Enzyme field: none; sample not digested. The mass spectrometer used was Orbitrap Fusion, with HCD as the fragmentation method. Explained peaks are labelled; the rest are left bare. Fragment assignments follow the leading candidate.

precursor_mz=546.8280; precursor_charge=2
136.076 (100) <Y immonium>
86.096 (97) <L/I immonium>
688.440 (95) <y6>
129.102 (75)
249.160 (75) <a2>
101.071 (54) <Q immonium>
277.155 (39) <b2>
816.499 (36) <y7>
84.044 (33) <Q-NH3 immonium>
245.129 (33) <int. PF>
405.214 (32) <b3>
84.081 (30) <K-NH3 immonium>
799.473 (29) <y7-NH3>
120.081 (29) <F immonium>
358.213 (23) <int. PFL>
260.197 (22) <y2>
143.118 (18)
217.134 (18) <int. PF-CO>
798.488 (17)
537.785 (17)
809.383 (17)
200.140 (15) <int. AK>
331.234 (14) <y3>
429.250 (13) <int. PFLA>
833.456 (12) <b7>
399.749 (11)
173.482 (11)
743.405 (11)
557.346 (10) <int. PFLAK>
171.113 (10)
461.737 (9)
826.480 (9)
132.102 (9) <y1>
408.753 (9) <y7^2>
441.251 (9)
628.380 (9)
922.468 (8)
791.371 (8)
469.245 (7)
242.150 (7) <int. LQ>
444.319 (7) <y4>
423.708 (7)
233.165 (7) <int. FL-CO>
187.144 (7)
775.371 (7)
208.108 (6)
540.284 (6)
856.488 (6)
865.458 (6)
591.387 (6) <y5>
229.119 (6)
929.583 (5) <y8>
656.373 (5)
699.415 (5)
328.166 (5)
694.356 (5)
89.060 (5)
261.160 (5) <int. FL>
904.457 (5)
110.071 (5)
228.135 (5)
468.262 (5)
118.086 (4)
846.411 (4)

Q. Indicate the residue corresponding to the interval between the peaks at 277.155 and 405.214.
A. The peaks are 128.059 apart, matching glutamine (Q) with residue mass 128.059.

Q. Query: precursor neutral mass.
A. From (m/z − 1.00728) × 2 we get 1091.641 Da.

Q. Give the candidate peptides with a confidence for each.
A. YLQPFLAKL, secure, 99%

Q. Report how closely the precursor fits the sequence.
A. From the calculated m/z, 546.8262, an error of +3.2 ppm follows.

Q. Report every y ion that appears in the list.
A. y1, y2, y3, y4, y5, y6, y7 and y8.

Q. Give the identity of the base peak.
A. For m/z 136.076, the assignment is Y immonium: the immonium ion of tyrosine.

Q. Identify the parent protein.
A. MAP3K12-binding inhibitory protein 1 (MBIP, Q9NS73), residues 81 to 89.